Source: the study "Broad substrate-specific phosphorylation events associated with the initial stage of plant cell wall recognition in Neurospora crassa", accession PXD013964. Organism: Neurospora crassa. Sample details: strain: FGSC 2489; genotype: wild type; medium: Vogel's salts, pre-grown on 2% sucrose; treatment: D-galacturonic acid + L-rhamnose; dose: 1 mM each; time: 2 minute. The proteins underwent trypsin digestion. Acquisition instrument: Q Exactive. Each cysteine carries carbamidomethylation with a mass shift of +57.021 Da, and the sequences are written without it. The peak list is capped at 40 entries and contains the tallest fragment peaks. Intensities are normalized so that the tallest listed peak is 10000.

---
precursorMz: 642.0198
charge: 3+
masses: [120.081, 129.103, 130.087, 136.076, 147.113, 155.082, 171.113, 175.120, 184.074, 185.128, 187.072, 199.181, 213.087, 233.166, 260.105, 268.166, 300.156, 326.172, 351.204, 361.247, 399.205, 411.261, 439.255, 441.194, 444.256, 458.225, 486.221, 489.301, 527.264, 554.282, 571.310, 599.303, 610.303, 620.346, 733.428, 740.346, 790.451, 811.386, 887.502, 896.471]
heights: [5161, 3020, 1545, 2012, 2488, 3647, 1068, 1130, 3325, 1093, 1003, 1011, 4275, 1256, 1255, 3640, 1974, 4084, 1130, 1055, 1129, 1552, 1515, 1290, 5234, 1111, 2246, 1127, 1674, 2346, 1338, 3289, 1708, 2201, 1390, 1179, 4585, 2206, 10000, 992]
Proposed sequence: LGEDALPDLIPGLMQTLK, confident, 99%
Modified residues: none
Theoretical neutral mass: 1923.0387 Da
Mass error: -0.6 ppm
Matched intensity: 74%
Bond coverage: 12 of 17
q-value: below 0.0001
Source protein: eIF-2-alpha kinase activator GCN1 (NCU05803, Q7S5P0)
Position in protein: 1684-1701
Species: Neurospora crassa
Order taken from the database: L1-G2, D4-A5, P7-D8, T16-L17
Fragment annotation: 147.113 is y1+, 361.247 is y3+, 489.301 is y4+, 620.346 is y5+, 733.428 is y6+, 790.451 is y7+, 887.502 is y8+, 444.256 is y8++, 171.113 is b2+, 300.156 is b3+, 486.221 is b5+, 599.303 is b6+, 811.386 is b8+, 129.103 is y1-H2O+, 130.087 is y1-NH3+, 458.225 is a5+, 571.310 is a6+, 155.082 is internal-PG, 185.128 is internal-AL, 187.072 is internal-GE, 213.087 is internal-PD, 260.105 is internal-MQ, 268.166 is internal-IPG, 326.172 is internal-LPD, 399.205 is internal-PGLM, 439.255 is internal-LPDL, 527.264 is internal-PGLMQ